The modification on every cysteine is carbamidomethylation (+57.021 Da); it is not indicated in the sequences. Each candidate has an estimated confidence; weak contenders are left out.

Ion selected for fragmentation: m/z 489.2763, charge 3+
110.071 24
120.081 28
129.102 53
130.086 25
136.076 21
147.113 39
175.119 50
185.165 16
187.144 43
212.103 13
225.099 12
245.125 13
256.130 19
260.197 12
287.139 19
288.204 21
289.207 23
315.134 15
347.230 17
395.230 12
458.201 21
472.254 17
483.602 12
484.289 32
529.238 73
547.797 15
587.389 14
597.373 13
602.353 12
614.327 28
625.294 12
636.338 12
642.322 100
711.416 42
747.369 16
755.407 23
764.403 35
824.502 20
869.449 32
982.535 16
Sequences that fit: no confident match
Observed mass: 1464.807 Da

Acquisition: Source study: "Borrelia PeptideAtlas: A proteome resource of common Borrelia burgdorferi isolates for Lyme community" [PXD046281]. The analysed material came from Borreliella burgdorferi.